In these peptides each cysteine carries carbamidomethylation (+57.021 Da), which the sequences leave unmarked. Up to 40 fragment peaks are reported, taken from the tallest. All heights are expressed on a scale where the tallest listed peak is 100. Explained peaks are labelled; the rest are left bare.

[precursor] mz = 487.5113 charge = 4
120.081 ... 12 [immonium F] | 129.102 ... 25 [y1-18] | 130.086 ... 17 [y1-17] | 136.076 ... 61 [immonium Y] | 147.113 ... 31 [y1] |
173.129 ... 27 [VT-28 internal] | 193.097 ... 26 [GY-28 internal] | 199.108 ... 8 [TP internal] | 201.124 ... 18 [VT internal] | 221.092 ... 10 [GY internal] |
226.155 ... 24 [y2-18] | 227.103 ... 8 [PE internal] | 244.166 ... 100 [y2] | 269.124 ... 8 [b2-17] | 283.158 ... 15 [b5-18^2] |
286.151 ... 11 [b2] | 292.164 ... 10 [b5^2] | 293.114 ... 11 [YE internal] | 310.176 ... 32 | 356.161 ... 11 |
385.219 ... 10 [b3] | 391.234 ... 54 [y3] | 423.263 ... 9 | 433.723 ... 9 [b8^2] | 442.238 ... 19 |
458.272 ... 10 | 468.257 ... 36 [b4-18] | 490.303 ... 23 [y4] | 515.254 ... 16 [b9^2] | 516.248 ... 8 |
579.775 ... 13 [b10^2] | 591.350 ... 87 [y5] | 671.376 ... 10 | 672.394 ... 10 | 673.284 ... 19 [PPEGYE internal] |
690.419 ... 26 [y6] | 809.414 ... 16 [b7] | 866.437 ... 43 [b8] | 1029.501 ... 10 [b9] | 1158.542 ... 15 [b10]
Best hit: ERVTPPEGYEVVTVFPK, probability 99%
Protein: PDZ and LIM domain protein 1 (PDLIM1, O00151)
Protein's organism: Homo sapiens
Precursor neutral mass: 1946.016 Da

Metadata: The biological source of the sample is Homo sapiens. Cleavage enzyme: trypsin. Fragmentation technique: HCD.